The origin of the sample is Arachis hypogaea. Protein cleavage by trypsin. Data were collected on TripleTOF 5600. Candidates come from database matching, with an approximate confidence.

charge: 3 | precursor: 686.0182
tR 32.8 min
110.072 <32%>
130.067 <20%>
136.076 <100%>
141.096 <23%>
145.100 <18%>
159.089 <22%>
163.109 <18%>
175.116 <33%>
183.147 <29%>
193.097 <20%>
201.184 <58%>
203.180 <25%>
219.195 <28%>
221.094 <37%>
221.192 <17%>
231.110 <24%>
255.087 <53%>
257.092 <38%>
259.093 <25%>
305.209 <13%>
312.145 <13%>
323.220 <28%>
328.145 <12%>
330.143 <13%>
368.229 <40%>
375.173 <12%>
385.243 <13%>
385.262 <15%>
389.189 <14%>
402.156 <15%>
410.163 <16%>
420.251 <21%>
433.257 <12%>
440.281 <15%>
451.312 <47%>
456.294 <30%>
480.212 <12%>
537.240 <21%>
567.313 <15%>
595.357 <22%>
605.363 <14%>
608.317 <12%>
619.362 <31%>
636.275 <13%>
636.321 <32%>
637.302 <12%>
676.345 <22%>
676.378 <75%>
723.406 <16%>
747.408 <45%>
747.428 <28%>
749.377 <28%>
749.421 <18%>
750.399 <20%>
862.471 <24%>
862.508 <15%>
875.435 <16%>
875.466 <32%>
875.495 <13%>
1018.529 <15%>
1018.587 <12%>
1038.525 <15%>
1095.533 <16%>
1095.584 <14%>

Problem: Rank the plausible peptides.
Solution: NLDHGVLLVGYGAAGYAPIR, probability 99%

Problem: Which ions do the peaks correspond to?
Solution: 136.076: imm(Y), 676.378: y6, 747.408: y7, 368.229: y3-NH3, 175.116: y1, 636.321: b6, 110.072: imm(H), 875.466: y9, 619.362: y5, 456.294: y4, 749.377: b7, 862.471: b8, 537.240: b5, 385.262: y3, 1038.525: y10, 1095.584: y11, 480.212: b4, 1018.587: b10, 608.317: a6

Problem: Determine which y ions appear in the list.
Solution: y1, y3, y4, y5, y6, y7, y9, y10 and y11.

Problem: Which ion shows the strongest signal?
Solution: It is imm(Y) at m/z 136.076: the immonium ion of tyrosine.

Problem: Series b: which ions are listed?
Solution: b4, b5, b6, b7, b8 and b10.